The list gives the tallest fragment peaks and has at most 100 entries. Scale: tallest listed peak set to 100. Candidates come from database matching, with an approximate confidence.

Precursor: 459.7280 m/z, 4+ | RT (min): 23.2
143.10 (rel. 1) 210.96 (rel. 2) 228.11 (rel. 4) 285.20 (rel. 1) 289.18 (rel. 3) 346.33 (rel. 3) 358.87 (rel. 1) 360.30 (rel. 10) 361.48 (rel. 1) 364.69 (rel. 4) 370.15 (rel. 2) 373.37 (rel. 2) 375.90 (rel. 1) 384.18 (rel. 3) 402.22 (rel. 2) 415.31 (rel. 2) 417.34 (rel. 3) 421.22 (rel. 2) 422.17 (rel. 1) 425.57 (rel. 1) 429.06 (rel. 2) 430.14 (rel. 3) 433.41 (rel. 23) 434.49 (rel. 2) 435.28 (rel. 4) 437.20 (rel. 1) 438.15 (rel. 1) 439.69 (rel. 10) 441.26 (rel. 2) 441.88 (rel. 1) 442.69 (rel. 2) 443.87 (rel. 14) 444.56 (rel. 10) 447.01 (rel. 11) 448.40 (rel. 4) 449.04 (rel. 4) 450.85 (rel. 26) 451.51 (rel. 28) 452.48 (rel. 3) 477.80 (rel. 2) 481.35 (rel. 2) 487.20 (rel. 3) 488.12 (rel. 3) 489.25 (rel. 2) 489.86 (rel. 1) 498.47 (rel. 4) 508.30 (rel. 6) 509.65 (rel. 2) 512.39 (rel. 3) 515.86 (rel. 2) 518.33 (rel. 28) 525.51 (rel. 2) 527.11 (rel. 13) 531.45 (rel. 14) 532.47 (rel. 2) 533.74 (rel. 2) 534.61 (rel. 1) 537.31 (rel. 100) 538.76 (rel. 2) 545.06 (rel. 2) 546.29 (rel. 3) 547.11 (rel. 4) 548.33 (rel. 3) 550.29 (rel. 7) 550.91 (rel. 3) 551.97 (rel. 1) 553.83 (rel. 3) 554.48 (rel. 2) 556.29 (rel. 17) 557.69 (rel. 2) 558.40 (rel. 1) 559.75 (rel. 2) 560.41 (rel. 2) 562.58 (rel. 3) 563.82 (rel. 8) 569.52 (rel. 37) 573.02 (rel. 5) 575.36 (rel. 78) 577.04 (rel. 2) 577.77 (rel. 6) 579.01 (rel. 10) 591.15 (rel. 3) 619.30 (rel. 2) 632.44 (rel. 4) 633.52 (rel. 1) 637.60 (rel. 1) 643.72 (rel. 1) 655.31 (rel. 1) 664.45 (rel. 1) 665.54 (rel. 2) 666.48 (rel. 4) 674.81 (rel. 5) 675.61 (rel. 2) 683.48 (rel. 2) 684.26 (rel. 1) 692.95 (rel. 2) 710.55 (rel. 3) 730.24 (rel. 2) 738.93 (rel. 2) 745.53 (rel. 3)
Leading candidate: LNSH(cam)M(ox)NALHLGSQANR, 0.45; alternatively (cam)-LNSHM(ox)NALHLGSQANR, 0.10; alternatively LNSHM(ox)NALH(cam)LGSQANR, 0.10
Too few site-determining ions to place the modification firmly.
Fragment matches (top candidate):
b2+ 228.11
y2+ 289.18
y3+ 360.30
y3+ isotope 361.48
y9++ 498.47
y14+++ or b9-H2O++ 537.31
y5+ 575.36
y6+ 632.44
y6+ isotope 633.52
y7+ 745.53

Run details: The sample was taken from Homo sapiens. Experimental condition: genotype: G6PD site-specific acetyl-lysine K89; extract: in-gel trypsin digest of G6PD band. Digestion: trypsin. Instrument used: LTQ Orbitrap. Fragmentation used: CID. Fragments were measured at unit resolution, so match them within 0.5 m/z.